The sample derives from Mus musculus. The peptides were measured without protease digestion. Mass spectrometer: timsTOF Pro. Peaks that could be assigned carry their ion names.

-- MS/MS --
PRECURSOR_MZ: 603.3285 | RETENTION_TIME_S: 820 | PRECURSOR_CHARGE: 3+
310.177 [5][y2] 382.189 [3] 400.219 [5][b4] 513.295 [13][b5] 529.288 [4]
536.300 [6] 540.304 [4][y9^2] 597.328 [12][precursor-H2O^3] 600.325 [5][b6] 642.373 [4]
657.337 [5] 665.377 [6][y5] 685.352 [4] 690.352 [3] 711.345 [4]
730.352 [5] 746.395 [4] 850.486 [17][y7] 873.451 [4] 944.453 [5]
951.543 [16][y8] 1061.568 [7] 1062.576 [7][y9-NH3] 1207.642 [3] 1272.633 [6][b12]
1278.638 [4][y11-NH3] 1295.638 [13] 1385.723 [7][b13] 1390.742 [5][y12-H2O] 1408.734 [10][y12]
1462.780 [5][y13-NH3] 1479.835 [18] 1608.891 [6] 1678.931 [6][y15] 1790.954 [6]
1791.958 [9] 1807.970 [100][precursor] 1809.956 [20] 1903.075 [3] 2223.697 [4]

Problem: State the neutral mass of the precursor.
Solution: Using (m/z − 1.00728) × 3, the mass is 1806.964 Da.

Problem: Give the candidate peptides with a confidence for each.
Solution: (ac)-SAKAISEQTGKELLYK [0.99]

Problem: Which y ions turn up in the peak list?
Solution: y2, y5, y7, y8, y9, y12 and y15.